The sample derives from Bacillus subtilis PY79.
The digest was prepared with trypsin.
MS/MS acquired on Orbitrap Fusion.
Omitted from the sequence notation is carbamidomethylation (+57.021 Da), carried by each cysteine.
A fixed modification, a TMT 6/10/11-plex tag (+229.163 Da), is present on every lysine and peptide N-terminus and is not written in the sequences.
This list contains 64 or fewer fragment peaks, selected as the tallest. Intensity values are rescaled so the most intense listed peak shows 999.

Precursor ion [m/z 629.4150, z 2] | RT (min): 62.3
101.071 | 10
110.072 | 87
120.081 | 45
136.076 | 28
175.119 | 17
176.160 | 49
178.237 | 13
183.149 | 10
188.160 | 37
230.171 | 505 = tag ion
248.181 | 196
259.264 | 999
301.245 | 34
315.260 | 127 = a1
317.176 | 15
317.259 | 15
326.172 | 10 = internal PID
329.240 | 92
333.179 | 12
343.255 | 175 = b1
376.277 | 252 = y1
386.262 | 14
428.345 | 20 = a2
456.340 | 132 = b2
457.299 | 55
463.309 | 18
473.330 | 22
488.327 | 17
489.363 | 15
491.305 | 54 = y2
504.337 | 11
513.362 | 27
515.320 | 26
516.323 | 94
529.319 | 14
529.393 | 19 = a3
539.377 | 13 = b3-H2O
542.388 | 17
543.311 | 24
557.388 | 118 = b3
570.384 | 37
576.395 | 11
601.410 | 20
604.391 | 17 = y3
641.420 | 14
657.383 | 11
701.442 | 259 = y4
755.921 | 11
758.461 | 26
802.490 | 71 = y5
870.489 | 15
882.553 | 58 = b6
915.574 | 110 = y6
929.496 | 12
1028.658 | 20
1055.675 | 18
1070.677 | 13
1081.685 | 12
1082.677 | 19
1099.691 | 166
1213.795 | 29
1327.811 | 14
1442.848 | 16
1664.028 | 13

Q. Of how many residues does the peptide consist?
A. It has 7 residues.

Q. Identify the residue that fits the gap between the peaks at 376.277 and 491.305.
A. With a residue mass of 115.027, aspartate (D) matches the gap of 115.028.

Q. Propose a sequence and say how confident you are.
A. ILTPIDK
Estimated probability: 99%

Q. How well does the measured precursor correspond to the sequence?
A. By calculation the m/z is 629.4128, which means an error of +3.6 ppm.

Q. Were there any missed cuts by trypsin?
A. It has none.